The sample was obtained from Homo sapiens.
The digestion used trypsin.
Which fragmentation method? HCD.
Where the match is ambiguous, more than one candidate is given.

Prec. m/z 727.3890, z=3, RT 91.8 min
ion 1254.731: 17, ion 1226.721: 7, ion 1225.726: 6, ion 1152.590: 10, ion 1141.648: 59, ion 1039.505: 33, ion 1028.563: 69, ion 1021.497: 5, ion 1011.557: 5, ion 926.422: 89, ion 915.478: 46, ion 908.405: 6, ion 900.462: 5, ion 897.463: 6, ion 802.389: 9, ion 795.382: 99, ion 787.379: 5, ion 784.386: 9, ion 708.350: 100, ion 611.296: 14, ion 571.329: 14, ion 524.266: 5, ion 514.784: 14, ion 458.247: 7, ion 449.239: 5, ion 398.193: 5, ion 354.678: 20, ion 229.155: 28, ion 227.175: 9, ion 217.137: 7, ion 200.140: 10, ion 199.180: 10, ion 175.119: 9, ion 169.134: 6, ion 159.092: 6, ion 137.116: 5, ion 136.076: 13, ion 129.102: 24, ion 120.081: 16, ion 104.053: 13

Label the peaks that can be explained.
175.119 -> y1; 524.266 -> y4; 611.296 -> y5; 708.350 -> y6; 354.678 -> y6(2+); 795.382 -> y7; 398.193 -> y7(2+); 926.422 -> y8; 1039.505 -> y9; 1152.590 -> y10; 802.389 -> b7; 915.478 -> b8; 458.247 -> b8(2+); 1028.563 -> b9; 514.784 -> b9(2+); 1141.648 -> b10; 571.329 -> b10(2+); 1254.731 -> b11; 908.405 -> y8-18; 1021.497 -> y9-18; 784.386 -> b7-18; 897.463 -> b8-18; 449.239 -> b8-18(2+); 199.180 -> internal-LL-28; 227.175 -> internal-LL; 104.053 -> imm(M); 120.081 -> imm(F)

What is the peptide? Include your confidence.
KLSEQESLLLLMSPSMAFR 99%

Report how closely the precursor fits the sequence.
The calculated m/z is 727.3866, so the error is +3.2 ppm.

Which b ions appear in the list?
b7, b8, b9, b10 and b11.

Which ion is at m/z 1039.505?
The peak at m/z 1039.505 comes from y9, that is, the last 9 residues (LMSPSMAFR), charge 1+.